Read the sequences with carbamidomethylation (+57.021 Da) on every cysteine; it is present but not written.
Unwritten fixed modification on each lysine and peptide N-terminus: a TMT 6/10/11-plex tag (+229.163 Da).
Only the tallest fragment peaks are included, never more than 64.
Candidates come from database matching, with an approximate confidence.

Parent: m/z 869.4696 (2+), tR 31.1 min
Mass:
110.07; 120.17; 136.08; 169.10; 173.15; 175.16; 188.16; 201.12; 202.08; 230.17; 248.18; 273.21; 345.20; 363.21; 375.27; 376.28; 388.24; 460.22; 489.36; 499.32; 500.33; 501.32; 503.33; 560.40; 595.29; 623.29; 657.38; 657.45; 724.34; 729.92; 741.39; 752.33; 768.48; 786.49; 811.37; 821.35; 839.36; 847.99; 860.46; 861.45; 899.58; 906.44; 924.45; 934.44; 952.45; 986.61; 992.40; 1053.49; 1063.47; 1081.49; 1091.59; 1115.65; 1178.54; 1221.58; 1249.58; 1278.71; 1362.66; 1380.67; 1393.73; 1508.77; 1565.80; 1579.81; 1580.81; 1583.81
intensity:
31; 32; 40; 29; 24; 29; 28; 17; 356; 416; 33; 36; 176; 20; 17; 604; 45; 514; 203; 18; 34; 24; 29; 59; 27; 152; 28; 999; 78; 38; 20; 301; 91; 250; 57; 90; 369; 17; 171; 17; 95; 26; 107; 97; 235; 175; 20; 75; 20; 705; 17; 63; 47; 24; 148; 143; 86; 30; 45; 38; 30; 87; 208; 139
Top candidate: DDYESIEPAIK (99%)
Mods: only the fixed ones | Calculated mass: 1736.9238 Da | Bonds covered: 10 of 10 | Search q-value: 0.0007 | Neutral mass: 1736.925 Da
Peak annotations: {"376.28": "y1", "489.36": "y2", "560.40": "y3", "657.45": "y4", "786.49": "y5", "899.58": "y6", "986.61": "y7", "1115.65": "y8", "1278.71": "y9", "1393.73": "y10", "345.20": "b1", "460.22": "b2", "623.29": "b3", "752.33": "b4", "839.36": "b5", "952.45": "b6", "1081.49": "b7", "1178.54": "b8", "1249.58": "b9", "1362.66": "b10", "768.48": "y5-H2O", "821.35": "b5-H2O", "934.44": "b6-H2O", "1063.47": "b7-H2O", "595.29": "a3", "724.34": "a4", "811.37": "a5", "924.45": "a6", "1053.49": "a7", "1221.58": "a9", "860.46": "prec-H2O^2+", "169.10": "internal-PA", "201.12": "internal-SI", "136.08": "Imm-Y", "230.17": "whole tag"}

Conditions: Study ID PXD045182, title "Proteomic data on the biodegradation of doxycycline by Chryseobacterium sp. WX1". Species of origin: Chryseobacterium sp. P567. Recorded for this sample: strain: WX1; material: cells; time: 24 h; medium: doxycycline degradation medium. Proteins were proteolysed with trypsin. Spectra were acquired by HCD fragmentation; the instrument was Orbitrap Exploris 480.